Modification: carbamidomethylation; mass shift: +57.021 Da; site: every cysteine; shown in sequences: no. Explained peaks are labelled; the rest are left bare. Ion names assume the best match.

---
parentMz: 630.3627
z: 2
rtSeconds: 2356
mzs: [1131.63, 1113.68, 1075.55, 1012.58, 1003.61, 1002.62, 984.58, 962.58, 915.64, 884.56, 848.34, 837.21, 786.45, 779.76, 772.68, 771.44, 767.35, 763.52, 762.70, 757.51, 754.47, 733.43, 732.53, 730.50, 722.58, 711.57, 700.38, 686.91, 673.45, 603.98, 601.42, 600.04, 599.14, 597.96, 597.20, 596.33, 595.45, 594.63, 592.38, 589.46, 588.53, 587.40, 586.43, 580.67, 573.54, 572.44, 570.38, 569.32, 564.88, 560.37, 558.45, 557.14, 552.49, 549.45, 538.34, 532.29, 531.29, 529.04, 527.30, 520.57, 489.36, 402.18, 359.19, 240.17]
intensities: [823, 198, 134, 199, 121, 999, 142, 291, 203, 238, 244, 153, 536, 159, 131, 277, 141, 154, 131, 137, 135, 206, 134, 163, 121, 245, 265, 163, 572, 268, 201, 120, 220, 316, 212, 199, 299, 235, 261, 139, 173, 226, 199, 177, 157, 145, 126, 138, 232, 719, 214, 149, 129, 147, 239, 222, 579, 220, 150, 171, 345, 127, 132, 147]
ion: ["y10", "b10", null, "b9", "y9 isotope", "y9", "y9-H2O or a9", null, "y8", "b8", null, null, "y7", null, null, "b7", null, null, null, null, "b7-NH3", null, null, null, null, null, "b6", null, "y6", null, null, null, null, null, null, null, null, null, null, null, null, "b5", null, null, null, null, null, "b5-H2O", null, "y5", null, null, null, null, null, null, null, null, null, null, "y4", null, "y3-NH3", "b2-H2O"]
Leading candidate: KESELLALQTK (confidence 0.99)
Modified residues: none | Elemental formula: C55H98N14O19 | Monoisotopic mass: 1258.7133 Da | Mass error: -1.9 ppm | Share of listed intensity explained: 42% | Cleavages seen: 10 of 10 | Neutral mass: 1258.711 Da | Order not shown by the fragments: none

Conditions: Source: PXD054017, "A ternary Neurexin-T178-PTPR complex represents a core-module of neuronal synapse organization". The study covers Mus musculus and Rattus norvegicus. Sample conditions: material: brain membrane fraction; treatment: affinity purification with anti-NRX1A; method: Orbitrap Elite, CID top10. The protease used was trypsin. Method used for fragmentation: CID. Fragment tolerance: 0.5 m/z.